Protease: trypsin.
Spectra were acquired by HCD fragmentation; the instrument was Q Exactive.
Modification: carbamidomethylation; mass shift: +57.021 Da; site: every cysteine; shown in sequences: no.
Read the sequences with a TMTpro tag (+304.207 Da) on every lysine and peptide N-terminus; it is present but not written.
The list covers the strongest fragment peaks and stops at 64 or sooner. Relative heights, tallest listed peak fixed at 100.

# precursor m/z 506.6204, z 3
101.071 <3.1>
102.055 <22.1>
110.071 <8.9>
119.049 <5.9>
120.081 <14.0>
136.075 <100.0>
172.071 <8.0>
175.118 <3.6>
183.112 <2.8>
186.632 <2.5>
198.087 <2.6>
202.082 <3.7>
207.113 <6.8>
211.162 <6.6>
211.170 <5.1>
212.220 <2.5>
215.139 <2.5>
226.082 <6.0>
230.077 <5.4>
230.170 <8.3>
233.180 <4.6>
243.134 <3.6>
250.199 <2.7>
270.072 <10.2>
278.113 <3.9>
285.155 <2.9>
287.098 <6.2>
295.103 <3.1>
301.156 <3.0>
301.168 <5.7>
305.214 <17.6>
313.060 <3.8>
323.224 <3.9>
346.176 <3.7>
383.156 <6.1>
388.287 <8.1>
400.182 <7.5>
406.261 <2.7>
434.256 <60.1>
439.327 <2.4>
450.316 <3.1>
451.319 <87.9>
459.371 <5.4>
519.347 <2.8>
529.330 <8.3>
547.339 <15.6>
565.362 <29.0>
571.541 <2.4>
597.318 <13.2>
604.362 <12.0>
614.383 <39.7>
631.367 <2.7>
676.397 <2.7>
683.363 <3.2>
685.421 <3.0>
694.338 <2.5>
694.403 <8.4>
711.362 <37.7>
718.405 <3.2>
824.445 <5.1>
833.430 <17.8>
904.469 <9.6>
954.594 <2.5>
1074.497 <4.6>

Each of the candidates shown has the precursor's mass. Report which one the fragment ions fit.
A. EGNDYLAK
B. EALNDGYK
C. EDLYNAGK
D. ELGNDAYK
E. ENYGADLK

Option D. In terms of matched b and y ions, the counts are 2 for A, 4 for B, 2 for C, 9 for D and 3 for E.

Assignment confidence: 99%
Assigned peaks: Imm-E = 102.055, Imm-Y = 136.075, int(GN) = 172.071, int(ND-CO) = 202.082, int(ND) = 230.077, int(LGN) = 285.155, int(GND) = 287.098, whole tag = 305.214, int(LGND) = 400.182, a(1) = 406.261, b(1) = 434.256, y(1) = 451.319, a(2) = 519.347, b(2)-H2O = 529.330, b(2) = 547.339, b(3) = 604.362, y(2) = 614.383, y(3) = 685.421, b(4) = 718.405, b(5) = 833.430, b(6) = 904.469